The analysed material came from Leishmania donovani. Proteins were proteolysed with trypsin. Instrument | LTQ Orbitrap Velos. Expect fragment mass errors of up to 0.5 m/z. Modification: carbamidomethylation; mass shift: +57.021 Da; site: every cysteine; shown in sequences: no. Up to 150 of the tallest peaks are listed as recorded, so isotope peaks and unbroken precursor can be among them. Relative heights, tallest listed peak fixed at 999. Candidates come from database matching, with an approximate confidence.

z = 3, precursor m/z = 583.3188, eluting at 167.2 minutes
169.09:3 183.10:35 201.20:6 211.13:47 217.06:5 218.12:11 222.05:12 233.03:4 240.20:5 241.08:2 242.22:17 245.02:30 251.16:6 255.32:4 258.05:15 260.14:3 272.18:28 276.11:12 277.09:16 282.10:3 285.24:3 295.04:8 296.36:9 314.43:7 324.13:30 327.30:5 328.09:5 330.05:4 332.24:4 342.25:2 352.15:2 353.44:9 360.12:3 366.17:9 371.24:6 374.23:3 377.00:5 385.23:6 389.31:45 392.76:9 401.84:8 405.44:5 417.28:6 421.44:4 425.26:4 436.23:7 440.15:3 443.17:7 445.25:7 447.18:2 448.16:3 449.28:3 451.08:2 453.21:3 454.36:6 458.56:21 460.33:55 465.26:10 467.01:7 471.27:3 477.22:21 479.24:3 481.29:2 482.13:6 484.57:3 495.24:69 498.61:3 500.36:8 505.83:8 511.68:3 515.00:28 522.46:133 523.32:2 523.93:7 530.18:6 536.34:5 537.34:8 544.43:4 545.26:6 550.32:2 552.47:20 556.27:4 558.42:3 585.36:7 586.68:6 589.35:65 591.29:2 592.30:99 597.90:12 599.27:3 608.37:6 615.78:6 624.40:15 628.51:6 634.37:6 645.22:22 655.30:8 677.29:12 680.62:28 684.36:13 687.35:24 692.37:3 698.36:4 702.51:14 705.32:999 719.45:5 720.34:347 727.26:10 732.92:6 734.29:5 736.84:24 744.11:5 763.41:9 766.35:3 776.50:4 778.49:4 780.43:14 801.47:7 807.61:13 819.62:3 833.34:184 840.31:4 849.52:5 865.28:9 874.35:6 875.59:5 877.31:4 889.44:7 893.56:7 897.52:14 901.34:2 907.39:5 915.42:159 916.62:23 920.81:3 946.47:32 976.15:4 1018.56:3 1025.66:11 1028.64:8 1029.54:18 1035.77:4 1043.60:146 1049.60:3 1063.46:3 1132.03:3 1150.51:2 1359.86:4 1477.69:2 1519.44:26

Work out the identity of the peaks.
389.31 is y3+, 458.56 is b8++, 460.33 is y4+, 477.22 is b4-H2O+, 495.24 is b4+, 515.00 is b9++, 522.46 is y9++, 589.35 is y5+, 592.30 is b5+, 680.62 is b12++, 687.35 is b6-H2O+, 705.32 is b6+, 720.34 is y6+, 736.84 is b13++, 833.34 is y7+, 915.42 is b8+, 946.47 is y8+, 1043.60 is y9+

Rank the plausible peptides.
HIDEPLPILMEAIEK (very strong, 99%)

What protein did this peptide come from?
phosphopyruvate hydratase (CGC20_38330, A0A3S7WT45), residues 217 to 231; it is shared, with other genes numbering 1.